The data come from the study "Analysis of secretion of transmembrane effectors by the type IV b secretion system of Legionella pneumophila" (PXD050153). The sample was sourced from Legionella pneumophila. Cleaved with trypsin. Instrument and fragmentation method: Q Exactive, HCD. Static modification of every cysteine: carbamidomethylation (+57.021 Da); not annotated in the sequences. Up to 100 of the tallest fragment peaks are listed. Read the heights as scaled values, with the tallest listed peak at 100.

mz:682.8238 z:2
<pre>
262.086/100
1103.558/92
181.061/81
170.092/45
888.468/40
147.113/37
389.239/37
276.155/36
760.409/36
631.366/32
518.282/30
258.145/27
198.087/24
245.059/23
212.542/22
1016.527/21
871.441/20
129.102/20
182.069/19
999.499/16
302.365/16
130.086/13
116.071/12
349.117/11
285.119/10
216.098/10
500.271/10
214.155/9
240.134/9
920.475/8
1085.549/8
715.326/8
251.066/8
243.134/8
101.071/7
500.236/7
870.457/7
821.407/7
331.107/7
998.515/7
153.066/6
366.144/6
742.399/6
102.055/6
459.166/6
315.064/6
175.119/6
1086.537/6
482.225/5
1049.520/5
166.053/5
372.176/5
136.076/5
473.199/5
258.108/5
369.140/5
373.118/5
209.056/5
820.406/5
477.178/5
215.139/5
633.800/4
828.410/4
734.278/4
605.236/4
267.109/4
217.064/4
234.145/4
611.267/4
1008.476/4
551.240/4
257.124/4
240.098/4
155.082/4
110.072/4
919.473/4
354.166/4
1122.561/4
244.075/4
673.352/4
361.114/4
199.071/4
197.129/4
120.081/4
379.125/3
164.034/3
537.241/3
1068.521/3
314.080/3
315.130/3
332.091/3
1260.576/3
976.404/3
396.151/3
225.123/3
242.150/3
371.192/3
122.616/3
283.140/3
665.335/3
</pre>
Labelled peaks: 101.07 = immonium Q | 102.06 = immonium E | 129.10 = y1-H2O | 130.09 = y1-NH3 | 147.11 = y1 | 198.09 = b2-CH4SO | 215.14 = int. EL-CO | 216.10 = int. SQ | 225.12 = int. EL-H2O | 240.10 = int. QE-H2O | 243.13 = int. EL | 244.08 = b2-H2O | 245.06 = b2-NH3 | 257.12 = int. QQ | 258.11 = int. QE | 258.15 = y2-H2O | 262.09 = b2 | 276.16 = y2 | 285.12 = b3-CH4SO | 331.11 = b3-H2O | 332.09 = b3-NH3 | 349.12 = b3 | 354.17 = int. ELE-H2O | 371.19 = int. QEL | 372.18 = int. ELE | 389.24 = y3 | 459.17 = b4-H2O | 473.20 = int. SQQE | 477.18 = b4 | 500.24 = int. QELE | 500.27 = y4-H2O | 518.28 = y4 | 605.24 = b5 | 631.37 = y5 | 734.28 = b6 | 742.40 = y6-H2O | 760.41 = y6 | 870.46 = y7-H2O | 871.44 = y7-NH3 | 888.47 = y7 | 976.40 = b8 | 998.52 = y8-H2O | 999.50 = y8-NH3 | 1016.53 = y8 | 1085.55 = y9-H2O | 1086.54 = y9-NH3 | 1103.56 = y9
Assignment: NM(+15.99)SQQELEIEK (secure)
Calculated monoisotopic mass: 1363.6289 Da | Intensity explained: 65% | Bond coverage: 9 of 10 | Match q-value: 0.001 | Protein match: Beta lactamase induction signal transducer AmpG (ampG, Q5ZXD9) | Residues: 405-415 | Taxon: Legionella pneumophila | Order not shown by the fragments: N1-M2